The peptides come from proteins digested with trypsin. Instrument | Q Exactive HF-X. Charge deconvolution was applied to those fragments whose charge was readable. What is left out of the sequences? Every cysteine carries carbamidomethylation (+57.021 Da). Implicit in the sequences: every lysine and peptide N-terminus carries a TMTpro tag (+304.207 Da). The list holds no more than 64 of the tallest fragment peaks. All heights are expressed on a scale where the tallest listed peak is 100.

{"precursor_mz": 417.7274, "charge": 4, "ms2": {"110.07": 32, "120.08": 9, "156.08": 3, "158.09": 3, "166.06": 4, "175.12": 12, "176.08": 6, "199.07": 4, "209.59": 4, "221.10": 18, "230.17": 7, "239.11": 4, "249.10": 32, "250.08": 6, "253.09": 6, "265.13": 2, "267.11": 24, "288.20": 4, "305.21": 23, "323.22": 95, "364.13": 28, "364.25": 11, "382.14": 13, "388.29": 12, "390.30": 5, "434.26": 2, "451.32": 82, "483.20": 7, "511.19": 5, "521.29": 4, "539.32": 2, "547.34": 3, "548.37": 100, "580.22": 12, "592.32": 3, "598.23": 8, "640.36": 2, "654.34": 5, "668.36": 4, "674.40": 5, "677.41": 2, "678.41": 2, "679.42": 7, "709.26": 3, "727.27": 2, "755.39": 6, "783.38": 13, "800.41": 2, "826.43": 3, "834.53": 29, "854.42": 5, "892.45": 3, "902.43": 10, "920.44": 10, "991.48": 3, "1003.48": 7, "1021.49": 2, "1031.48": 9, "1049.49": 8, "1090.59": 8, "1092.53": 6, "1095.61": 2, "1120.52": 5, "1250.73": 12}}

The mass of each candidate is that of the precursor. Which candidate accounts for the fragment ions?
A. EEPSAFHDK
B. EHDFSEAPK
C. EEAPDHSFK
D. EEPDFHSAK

Result: B, EHDFSEAPK.

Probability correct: 98%
Fragment ions: y1 (451.32), y2 (548.37), b1 (434.26), b5 (920.44), b6 (1049.49), b7 (1120.52), b5-H2O (902.43), b6-H2O (1031.48), a5 (892.45), a6 (1021.49), a7 (1092.53), H immonium (110.07), F immonium (120.08), intact tag (305.21)